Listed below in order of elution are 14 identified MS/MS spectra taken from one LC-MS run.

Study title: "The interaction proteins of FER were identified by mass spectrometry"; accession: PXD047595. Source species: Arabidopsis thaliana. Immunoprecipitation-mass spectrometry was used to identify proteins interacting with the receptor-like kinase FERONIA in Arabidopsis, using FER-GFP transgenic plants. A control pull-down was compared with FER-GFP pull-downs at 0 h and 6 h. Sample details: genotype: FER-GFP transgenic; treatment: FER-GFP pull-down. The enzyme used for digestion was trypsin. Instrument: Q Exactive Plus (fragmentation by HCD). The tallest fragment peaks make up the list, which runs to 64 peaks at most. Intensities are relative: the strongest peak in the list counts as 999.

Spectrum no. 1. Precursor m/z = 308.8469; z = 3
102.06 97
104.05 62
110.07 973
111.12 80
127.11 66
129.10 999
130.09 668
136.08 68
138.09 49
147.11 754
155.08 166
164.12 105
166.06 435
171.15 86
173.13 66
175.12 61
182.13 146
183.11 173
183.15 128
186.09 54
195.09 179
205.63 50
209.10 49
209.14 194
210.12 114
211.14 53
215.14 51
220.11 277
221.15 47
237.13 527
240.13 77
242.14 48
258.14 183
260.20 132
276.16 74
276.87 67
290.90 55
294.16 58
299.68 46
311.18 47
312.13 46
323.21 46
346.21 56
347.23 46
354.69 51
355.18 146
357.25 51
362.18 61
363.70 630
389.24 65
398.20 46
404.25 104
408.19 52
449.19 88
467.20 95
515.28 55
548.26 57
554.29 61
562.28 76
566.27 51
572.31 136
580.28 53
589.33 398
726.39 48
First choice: VVHGQGSIK
Estimated confidence: high
Theoretical neutral mass: 923.5189 Da; Cleavages seen: 6 of 8
Labelled peaks: 110.07 H immonium, 129.10 y1-H2O, 130.09 y1-NH3, 147.11 y1, 171.15 a2, 186.09 int GQ, 195.09 int HG, 209.14 int VH-CO, 237.13 int VH, 258.14 y5-NH3++, 260.20 y2, 294.16 int VHG, 347.23 y3, 354.69 y7-H2O++, 355.18 y7-NH3++, 363.70 y7++, 404.25 y4, 515.28 y5-NH3, 572.31 y6-NH3, 589.33 y6, 726.39 y7

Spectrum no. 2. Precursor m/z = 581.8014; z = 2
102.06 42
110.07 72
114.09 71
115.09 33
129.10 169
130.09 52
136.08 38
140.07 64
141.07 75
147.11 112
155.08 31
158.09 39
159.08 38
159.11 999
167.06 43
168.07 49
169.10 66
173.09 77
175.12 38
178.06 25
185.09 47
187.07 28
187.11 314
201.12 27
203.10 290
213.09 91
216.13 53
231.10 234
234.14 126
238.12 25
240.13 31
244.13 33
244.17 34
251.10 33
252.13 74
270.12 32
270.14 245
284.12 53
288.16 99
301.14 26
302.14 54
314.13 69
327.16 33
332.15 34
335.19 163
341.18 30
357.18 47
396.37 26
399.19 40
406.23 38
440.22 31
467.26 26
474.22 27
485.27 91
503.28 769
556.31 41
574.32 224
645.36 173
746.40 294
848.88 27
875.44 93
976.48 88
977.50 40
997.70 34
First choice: SVTETAAPATSK
Estimated confidence: high
Theoretical neutral mass: 1161.5877 Da; Cleavages seen: 10 of 11
Labelled peaks: 102.06 E immonium, 129.10 y1-H2O, 130.09 y1-NH3, 147.11 y1, 155.08 int TA-H2O, 159.11 a2, 169.10 b2-H2O, 173.09 int TA, 187.11 b2, 201.12 int VT, 203.10 int TE-CO, 213.09 int TE-H2O, 216.13 y2-H2O, 231.10 int TE, 234.14 y2, 240.13 int AAP, 244.13 int TAA, 270.14 b3-H2O, 288.16 b3, 314.13 int TET-H2O, 332.15 int TET, 335.19 y3, 341.18 int TAAP, 357.18 int PATS, 399.19 b4-H2O, 406.23 y4, 485.27 y5-H2O, 503.28 y5, 556.31 y6-H2O, 574.32 y6, 645.36 y7, 746.40 y8, 875.44 y9, 976.48 y10

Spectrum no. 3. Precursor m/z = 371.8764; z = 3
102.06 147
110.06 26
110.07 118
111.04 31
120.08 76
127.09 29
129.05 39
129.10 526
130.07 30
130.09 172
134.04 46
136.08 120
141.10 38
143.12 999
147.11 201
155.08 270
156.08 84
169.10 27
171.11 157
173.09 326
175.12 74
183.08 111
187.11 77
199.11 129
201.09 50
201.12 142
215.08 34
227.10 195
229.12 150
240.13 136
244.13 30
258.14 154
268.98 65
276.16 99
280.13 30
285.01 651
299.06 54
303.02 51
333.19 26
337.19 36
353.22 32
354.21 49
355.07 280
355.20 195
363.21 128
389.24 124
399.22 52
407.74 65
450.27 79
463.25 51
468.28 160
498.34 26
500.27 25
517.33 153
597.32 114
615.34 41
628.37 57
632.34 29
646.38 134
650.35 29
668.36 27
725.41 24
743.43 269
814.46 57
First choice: AVEAPEKIEK
Estimated confidence: high
Theoretical neutral mass: 1112.6077 Da; Cleavages seen: 8 of 9
Labelled peaks: 102.06 E immonium, 129.10 y1-H2O, 130.09 y1-NH3, 143.12 a2, 147.11 y1, 171.11 b2, 258.14 y2-H2O, 276.16 y2, 337.19 int PEK-H2O, 355.20 int PEK, 363.21 y6-H2O++, 389.24 y3, 399.22 y7-NH3++, 407.74 y7++, 463.25 y8-H2O++, 468.28 int PEKI, 500.27 int EKIE, 517.33 y4, 597.32 int PEKIE, 628.37 y5-H2O, 646.38 y5, 725.41 y6-H2O, 743.43 y6, 814.46 y7

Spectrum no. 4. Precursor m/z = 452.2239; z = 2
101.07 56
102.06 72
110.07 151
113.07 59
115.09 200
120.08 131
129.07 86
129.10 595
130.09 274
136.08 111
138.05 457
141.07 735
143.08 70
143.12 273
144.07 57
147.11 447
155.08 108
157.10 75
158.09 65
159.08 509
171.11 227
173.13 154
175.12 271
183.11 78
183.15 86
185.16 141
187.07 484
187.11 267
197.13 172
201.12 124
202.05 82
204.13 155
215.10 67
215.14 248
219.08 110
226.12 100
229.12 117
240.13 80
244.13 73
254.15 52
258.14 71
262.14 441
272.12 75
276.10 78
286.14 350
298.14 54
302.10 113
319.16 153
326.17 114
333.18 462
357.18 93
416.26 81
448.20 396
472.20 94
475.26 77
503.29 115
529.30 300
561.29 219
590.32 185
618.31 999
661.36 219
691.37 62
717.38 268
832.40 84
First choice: ADVGLDADK
Estimated confidence: high
Theoretical neutral mass: 902.4345 Da; Cleavages seen: 8 of 8
Labelled peaks: 129.10 y1-H2O, 130.09 y1-NH3, 147.11 y1, 159.08 a2, 187.07 b2, 244.13 y2-H2O, 258.14 a3, 262.14 y2, 272.12 int DVG, 286.14 b3, 302.10 int DAD, 333.18 y3, 357.18 int GLDA, 448.20 y4, 561.29 y5, 618.31 y6, 717.38 y7, 832.40 y8

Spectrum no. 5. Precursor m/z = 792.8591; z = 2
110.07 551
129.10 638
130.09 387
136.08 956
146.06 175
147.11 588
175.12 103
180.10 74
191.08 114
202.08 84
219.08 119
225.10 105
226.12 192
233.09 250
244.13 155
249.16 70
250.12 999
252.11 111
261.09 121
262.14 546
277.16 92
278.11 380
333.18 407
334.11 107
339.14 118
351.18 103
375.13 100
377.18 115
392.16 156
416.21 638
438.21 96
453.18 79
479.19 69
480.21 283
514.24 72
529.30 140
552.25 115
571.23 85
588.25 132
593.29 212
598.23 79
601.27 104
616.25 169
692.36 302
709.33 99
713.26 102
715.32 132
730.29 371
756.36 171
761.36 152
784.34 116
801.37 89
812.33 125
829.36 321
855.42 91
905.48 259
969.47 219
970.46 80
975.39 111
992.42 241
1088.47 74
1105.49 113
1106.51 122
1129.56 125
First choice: NYNSHNVYIM(ox)ADK
Estimated confidence: high
Theoretical neutral mass: 1583.7038 Da; Cleavages seen: 11 of 12
Labelled peaks: 110.07 H immonium, 129.10 y1-H2O, 130.09 y1-NH3, 136.08 Y immonium, 147.11 y1, 191.08 int M(ox)A-CO, 202.08 int NS, 219.08 int M(ox)A, 225.10 int SH, 244.13 y2-H2O, 249.16 int YI-CO, 250.12 a2, 252.11 int HN, 261.09 b2-NH3, 262.14 y2, 277.16 int YI, 278.11 b2, 333.18 y3, 334.11 int M(ox)AD, 339.14 int NSH, 351.18 int HNV, 375.13 b3-NH3, 377.18 int NVY, 392.16 b3, 416.21 y4-CH4SO, 438.21 int SHNV, 453.18 int NSHN, 479.19 b4, 480.21 y4, 514.24 int HNVY, 529.30 y5-CH4SO, 588.25 a5, 593.29 y5, 598.23 b5-H2O, 616.25 b5, 692.36 y6-CH4SO, 713.26 b6-NH3, 730.29 b6, 756.36 y6, 784.34 prec-NH3++, 812.33 b7-NH3, 829.36 b7, 855.42 y7, 905.48 y8-CH4SO, 969.47 y8, 975.39 b8-NH3, 992.42 b8, 1129.56 y10-CH4SO

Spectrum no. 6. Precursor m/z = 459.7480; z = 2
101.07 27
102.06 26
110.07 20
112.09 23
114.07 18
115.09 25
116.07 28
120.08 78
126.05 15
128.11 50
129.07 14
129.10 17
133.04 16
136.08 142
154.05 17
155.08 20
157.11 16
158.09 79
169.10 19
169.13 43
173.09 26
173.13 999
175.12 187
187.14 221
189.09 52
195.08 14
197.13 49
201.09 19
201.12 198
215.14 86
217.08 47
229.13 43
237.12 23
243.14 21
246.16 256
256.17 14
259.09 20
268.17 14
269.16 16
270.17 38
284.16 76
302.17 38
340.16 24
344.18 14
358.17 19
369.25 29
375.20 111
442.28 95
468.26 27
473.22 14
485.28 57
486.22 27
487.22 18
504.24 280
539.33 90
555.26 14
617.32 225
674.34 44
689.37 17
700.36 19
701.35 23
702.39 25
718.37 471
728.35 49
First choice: SLTLEEAR
Estimated confidence: high
Theoretical neutral mass: 917.4818 Da; Cleavages seen: 6 of 7
Labelled peaks: 102.06 E immonium, 112.09 R-NH3 immonium, 157.11 y1-H2O, 158.09 y1-NH3, 173.09 int EA-CO, 173.13 a2, 175.12 y1, 187.14 int LT-CO, 197.13 int LT-H2O, 201.09 int EA, 201.12 b2, 215.14 int LT, 229.13 y2-NH3, 243.14 int LE, 246.16 y2, 259.09 int EE, 284.16 b3-H2O, 302.17 b3, 344.18 int TLE, 358.17 y3-NH3, 375.20 y3, 473.22 int TLEE, 487.22 y4-NH3, 504.24 y4, 617.32 y5, 700.36 y6-H2O, 701.35 y6-NH3, 718.37 y6

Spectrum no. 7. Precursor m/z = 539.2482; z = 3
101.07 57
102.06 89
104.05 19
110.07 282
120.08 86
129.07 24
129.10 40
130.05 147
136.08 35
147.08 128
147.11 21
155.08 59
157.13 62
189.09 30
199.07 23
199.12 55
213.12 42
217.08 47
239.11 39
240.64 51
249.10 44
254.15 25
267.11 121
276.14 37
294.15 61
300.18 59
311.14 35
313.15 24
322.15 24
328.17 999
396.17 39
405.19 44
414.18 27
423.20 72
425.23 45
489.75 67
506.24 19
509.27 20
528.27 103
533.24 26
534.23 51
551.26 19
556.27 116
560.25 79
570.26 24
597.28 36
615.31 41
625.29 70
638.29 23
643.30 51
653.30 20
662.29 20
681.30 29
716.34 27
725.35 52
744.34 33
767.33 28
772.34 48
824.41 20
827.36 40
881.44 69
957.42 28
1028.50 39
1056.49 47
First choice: RGNPMSEQGVHEFQ
Estimated confidence: high
Theoretical neutral mass: 1614.7209 Da; Cleavages seen: 10 of 13
Labelled peaks: 101.07 Q immonium, 102.06 E immonium, 104.05 M immonium, 110.07 H immonium, 120.08 F immonium, 129.07 y1-H2O, 130.05 y1-NH3, 147.08 y1, 189.09 int SE-CO, 199.07 int SE-H2O, 213.12 b4++, 217.08 int SE, 239.11 int HE-CO, 249.10 int HE-H2O, 267.11 int HE, 294.15 int GVH, 300.18 a3, 311.14 b3-NH3, 313.15 b6-H2O++, 322.15 b6++, 328.17 b3, 396.17 int HEF-H2O, 414.18 int HEF, 423.20 int GVHE, 425.23 b4, 528.27 a5, 533.24 prec-H2O+++, 556.27 b5, 560.25 y4, 597.28 b11++, 615.31 a6, 625.29 b6-H2O, 643.30 b6, 716.34 y6, 744.34 a7, 772.34 b7, 827.36 y7-NH3, 957.42 b9, 1028.50 a10, 1056.49 b10

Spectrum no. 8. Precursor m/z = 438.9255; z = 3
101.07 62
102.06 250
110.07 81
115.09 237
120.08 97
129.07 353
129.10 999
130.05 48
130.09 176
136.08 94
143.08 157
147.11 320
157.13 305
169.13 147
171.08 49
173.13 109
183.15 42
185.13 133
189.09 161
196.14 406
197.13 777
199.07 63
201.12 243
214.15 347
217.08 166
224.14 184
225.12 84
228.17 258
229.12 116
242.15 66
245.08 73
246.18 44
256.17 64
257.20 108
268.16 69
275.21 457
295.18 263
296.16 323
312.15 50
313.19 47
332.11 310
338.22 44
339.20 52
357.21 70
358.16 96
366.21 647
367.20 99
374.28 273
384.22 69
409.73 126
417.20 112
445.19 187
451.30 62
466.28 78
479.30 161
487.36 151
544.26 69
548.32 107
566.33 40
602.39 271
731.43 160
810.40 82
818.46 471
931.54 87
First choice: QIAALSEDIVKK
Estimated confidence: high
Theoretical neutral mass: 1313.7555 Da; Cleavages seen: 10 of 11
Labelled peaks: 101.07 a1, 102.06 E immonium, 115.09 int AA-CO, 129.10 y1-H2O, 130.09 y1-NH3, 143.08 int AA, 147.11 y1, 157.13 int IA-CO, 173.13 int LS-CO, 185.13 int IA, 189.09 int SE-CO, 199.07 int SE-H2O, 201.12 int LS, 214.15 a2, 217.08 int SE, 224.14 b2-H2O, 225.12 b2-NH3, 228.17 int VK, 229.12 int DI, 242.15 b2, 245.08 int ED, 256.17 int IAA, 257.20 y2-H2O, 275.21 y2, 295.18 b3-H2O, 296.16 b3-NH3, 313.19 b3, 332.11 int SED, 357.21 y6-H2O++, 358.16 int EDI, 374.28 y3, 384.22 b4, 409.73 y7++, 445.19 int LSED, 466.28 y8++, 479.30 b5-H2O, 487.36 y4, 566.33 b6-H2O, 602.39 y5, 731.43 y6, 810.40 b8-H2O, 818.46 y7, 931.54 y8

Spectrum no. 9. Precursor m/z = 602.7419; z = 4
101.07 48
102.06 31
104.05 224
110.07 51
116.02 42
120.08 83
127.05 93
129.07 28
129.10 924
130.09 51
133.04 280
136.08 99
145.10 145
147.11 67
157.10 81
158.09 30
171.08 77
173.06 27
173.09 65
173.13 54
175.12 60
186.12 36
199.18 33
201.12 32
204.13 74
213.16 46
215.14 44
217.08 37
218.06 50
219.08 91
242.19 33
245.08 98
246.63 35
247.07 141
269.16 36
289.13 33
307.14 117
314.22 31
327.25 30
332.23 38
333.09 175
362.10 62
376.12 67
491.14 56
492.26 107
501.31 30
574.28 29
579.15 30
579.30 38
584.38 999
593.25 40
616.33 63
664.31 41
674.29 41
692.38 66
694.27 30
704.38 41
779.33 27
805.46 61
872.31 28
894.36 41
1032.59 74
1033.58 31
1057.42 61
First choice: GVC(cam)GDMDMDEIKYDDGN(deam)C(cam)KGK
Estimated confidence: high
Theoretical neutral mass: 2406.9436 Da; Cleavages seen: 9 of 20
Labelled peaks: 102.06 E immonium, 104.05 M immonium, 129.10 a2, 130.09 y1-NH3, 133.04 C(cam) immonium, 136.08 Y immonium, 147.11 y1, 157.10 b2, 186.12 y2-H2O, 204.13 y2, 246.63 y4++, 289.13 a3, 314.22 y3-H2O, 332.23 y3, 333.09 int C(cam)GD, 362.10 int DMD, 376.12 int MDE, 491.14 int DMDE, 492.26 y4, 664.31 y6, 779.33 y7, 894.36 y8, 1057.42 y9

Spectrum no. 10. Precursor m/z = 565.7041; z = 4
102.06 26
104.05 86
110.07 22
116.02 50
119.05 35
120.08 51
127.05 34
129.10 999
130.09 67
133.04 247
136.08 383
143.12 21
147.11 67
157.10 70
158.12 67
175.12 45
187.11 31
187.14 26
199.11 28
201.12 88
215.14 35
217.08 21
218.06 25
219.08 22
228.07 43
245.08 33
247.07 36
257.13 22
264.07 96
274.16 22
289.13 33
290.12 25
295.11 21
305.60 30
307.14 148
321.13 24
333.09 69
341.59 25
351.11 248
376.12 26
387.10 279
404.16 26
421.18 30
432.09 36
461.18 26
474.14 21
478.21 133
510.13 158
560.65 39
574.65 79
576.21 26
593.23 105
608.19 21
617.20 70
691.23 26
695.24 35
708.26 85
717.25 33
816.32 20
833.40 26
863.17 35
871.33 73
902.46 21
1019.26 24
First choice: GVC(cam)GDMDMDEIKYDDGNC(cam)K plus a calcium ion in place of two protons (+37.947 Da), site not determined
Estimated confidence: fairly high
Labelled peaks: 102.06 E immonium, 104.05 M immonium, 129.10 a2, 130.09 y1-NH3, 133.04 C(cam) immonium, 136.08 Y immonium, 147.11 y1, 157.10 b2, 217.08 int DE-CO, 218.06 int C(cam)G, 219.08 int MD-CO, 245.08 int DE, 247.07 int MD, 289.13 a3, 290.12 y2-NH3, 307.14 y2, 376.12 int MDE, 404.16 y3-NH3, 421.18 y3, 461.18 y4-NH3, 478.21 y4, 576.21 y5-NH3, 593.23 y5, 691.23 y6-NH3, 695.24 b12++, 708.26 y6, 871.33 y7, 1019.26 b9

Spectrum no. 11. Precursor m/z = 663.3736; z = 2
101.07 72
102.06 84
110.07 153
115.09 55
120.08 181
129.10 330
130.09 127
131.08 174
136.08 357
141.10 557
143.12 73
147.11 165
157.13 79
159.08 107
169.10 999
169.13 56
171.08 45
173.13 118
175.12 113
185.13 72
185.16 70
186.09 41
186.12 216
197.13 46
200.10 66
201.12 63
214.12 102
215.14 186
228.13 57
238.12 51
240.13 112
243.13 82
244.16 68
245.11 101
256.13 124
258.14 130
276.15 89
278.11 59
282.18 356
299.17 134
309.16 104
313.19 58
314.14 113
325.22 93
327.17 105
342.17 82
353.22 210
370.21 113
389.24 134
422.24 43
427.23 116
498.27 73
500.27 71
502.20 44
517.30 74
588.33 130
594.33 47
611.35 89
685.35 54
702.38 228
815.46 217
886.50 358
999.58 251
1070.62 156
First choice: SAPALALNAQIEK
Estimated confidence: high
Theoretical neutral mass: 1324.7351 Da; Cleavages seen: 11 of 12
Labelled peaks: 101.07 Q immonium, 102.06 E immonium, 129.10 y1-H2O, 130.09 y1-NH3, 131.08 a2, 147.11 y1, 159.08 b2, 228.13 a3, 238.12 b3-H2O, 240.13 int APA, 256.13 b3, 258.14 y2-H2O, 276.15 y2, 282.18 int PAL, 299.17 a4, 309.16 b4-H2O, 313.19 int AQI, 314.14 int NAQ, 327.17 b4, 353.22 int APAL, 370.21 int ALNA, 389.24 y3, 422.24 b5-H2O, 427.23 int LNAQ, 500.27 y4-NH3, 517.30 y4, 588.33 y5, 611.35 y12-NH3++, 685.35 y6-NH3, 702.38 y6, 815.46 y7, 886.50 y8, 999.58 y9, 1070.62 y10

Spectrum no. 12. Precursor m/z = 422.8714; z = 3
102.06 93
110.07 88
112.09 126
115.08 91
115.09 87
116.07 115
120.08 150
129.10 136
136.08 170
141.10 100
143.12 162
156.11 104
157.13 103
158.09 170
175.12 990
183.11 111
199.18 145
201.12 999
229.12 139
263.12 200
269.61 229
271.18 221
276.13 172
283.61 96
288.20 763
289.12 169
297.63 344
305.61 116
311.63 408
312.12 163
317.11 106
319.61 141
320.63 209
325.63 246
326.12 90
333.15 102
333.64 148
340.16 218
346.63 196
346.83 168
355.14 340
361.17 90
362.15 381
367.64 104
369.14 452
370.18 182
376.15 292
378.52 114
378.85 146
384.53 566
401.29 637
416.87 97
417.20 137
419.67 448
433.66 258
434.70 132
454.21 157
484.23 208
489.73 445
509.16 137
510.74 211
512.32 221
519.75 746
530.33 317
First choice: DLAVEGNEIIR, carrying a calcium ion in place of two protons (+37.947 Da) at an undetermined site
Estimated confidence: fairly high
Labelled peaks: 102.06 E immonium, 112.09 R-NH3 immonium, 158.09 y1-NH3, 175.12 y1, 201.12 a2, 229.12 b2, 271.18 y2-NH3, 288.20 y2, 346.83 y9+++, 384.53 y10+++, 401.29 y3, 416.87 prec-H2O+++, 417.20 prec-NH3+++, 434.70 y7++, 484.23 y8++, 510.74 y9-H2O++, 512.32 y4-H2O, 519.75 y9++, 530.33 y4

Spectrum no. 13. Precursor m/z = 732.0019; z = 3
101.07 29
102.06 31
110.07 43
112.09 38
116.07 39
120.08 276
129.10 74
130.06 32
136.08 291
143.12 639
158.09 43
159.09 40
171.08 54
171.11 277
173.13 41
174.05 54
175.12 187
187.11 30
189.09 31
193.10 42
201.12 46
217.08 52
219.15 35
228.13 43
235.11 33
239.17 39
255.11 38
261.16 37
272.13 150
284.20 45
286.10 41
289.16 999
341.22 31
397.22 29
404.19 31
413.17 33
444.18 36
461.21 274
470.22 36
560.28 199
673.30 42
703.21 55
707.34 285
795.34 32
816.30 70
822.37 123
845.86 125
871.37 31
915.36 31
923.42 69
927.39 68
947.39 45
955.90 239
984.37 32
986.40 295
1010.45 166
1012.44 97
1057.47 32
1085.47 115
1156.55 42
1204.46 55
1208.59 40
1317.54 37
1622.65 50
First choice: GILGYTEDDVVSTDFVGDNR and a sodium ion in place of a proton (+21.982 Da), position not fixed by the fragments
Estimated confidence: fairly high
Labelled peaks: 112.09 R-NH3 immonium, 120.08 F immonium, 136.08 Y immonium, 143.12 a2, 158.09 y1-NH3, 171.08 int ST-H2O, 171.11 b2, 175.12 y1, 187.11 int VS, 189.09 int ST, 217.08 int TD, 272.13 y2-NH3, 284.20 b3, 289.16 y2, 341.22 b4, 404.19 y3, 444.18 y4-NH3, 461.21 y4, 560.28 y5, 707.34 y6, 795.34 y14++, 822.37 y7, 845.86 y15++, 871.37 b8, 923.42 y8, 927.39 y16++, 947.39 y17-NH3++, 955.90 y17++, 986.40 b9, 1010.45 y9, 1012.44 y18++, 1085.47 b10, 1208.59 y11

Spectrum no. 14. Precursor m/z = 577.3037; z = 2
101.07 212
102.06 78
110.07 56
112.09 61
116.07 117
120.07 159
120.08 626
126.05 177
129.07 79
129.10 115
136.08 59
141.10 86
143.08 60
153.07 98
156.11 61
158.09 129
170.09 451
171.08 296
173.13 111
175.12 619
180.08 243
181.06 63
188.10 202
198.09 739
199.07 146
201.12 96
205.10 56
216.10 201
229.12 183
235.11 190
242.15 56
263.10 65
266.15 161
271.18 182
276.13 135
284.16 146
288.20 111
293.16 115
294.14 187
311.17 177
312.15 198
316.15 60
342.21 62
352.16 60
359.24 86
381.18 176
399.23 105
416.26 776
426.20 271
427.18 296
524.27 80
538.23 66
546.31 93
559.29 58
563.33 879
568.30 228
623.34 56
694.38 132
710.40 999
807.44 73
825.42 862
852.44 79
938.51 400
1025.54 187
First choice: QSIDFFGALR
Estimated confidence: high
Theoretical neutral mass: 1152.5928 Da; Cleavages seen: 9 of 9
Labelled peaks: 101.07 a1, 112.09 R-NH3 immonium, 120.08 F immonium, 129.07 int GA, 158.09 y1-NH3, 173.13 int SI-CO, 175.12 y1, 188.10 a2, 198.09 b2-H2O, 199.07 b2-NH3, 201.12 int SI, 205.10 int FG, 216.10 b2, 229.12 int ID, 235.11 int DF-CO, 242.15 int GAL, 263.10 int DF, 271.18 y2-NH3, 276.13 int FGA, 288.20 y2, 311.17 b3-H2O, 312.15 b3-NH3, 316.15 int SID, 342.21 y3-NH3, 352.16 int FFG, 359.24 y3, 399.23 y4-NH3, 416.26 y4, 426.20 b4-H2O, 427.18 b4-NH3, 546.31 y5-NH3, 563.33 y5, 568.30 prec-H2O++, 710.40 y6, 825.42 y7, 938.51 y8, 1025.54 y9